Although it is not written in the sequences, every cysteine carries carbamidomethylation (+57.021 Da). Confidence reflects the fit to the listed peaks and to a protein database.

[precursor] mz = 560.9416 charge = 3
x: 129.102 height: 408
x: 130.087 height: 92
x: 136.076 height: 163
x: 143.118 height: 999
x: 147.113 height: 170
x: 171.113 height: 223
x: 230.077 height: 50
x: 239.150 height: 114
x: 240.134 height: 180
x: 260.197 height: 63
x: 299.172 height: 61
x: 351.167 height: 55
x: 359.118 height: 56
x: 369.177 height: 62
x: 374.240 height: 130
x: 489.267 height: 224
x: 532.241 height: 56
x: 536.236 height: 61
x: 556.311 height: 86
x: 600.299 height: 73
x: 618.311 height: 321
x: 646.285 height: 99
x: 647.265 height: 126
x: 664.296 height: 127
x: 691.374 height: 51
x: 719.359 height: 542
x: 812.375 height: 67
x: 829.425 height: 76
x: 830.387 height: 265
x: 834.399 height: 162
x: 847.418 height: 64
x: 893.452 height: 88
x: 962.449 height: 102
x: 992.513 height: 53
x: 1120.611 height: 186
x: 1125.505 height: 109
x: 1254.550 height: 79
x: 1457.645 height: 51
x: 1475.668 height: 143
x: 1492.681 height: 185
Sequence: GLQKEYDQTEDNIK - 99%
Modifications: none
Molecular formula: C71H113N19O28
Calculated mass: 1679.8002 Da
Precursor error: +1.6 ppm
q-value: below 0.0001
Protein's organism: Sordaria macrospora
Measured neutral mass: 1679.803 Da
Identified fragments:
ion	m/z
y(1)	147.113
y(2)	260.197
y(3)	374.240
y(4)	489.267
y(5)	618.311
y(7)	847.418
y(9)	1125.505
y(10)	1254.550
b(2)	171.113
b(3)	299.172
b(5)	556.311
b(7)	834.399
y(1)-H2O	129.102
y(1)-NH3	130.087
y(5)-H2O	600.299
y(7)-NH3	830.387
y(12)-H2O	1492.681
a(2)	143.118
int. DN	230.077
int. EDN	359.118
int. KEYD	536.236
imm. Y	136.076

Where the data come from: The sample comes from Sordaria macrospora. The sample: strain: R19027 (wild type); genotype: wild type; genome: PRJNA391581; material: mycelium; time: 7 days; medium: BMM liquid medium; method: trypsin digestion, pH 8. Proteolytic enzyme: trypsin.